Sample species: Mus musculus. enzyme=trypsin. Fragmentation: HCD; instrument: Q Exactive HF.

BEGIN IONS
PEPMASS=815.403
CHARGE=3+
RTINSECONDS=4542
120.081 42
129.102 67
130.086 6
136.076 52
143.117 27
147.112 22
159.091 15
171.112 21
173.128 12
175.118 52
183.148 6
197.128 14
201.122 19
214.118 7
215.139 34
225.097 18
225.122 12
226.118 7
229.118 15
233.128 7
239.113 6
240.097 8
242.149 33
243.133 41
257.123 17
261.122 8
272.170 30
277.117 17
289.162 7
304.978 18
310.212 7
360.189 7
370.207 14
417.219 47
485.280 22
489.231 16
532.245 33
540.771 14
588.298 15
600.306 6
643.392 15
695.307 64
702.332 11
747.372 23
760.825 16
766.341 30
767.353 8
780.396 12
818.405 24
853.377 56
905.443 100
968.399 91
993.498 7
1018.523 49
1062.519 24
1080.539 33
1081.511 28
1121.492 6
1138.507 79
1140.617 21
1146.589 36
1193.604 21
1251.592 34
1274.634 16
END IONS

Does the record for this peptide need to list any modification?
Negative.

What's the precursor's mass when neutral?
First m/z − 1.00728, then × 3: 2443.187 Da.

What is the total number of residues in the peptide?
Length: 21 residues.

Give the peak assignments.
y1 175.118 | y2 289.162 | y3 417.219 | y4 532.245 | y5 695.307 | y6 766.341 | y7 853.377 | y8 968.399 | y10 1138.507 | y11 1251.592 | b6 780.396 | b8 993.498 | b9 1080.539 | b9++ 540.771 | b10 1193.604 | y10-NH3 1121.492 | b9-H2O 1062.519 | b10-H2O++ 588.298 | int(LG-CO) 143.117 | int(LG) 171.112 | int(SI-CO) 173.128 | int(SI) 201.122 | int(VN) 214.118 | int(VE) 229.118 | int(YP-CO) 233.128 | int(YP) 261.122 | int(PYV) 360.189 | int(PYVE) 489.231 | immonium Y 136.076

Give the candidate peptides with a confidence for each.
KYPYVEVNSILGIDSAYDQNR - 99%
Further peaks fit a co-eluting peptide: ELLQQISAFDNVPR (2+), giving b2 243.133 | y2 272.170 | y4 485.280 | y5 600.306 | y6 747.372 | y8 905.443 | y9 1018.523 | y10 1146.589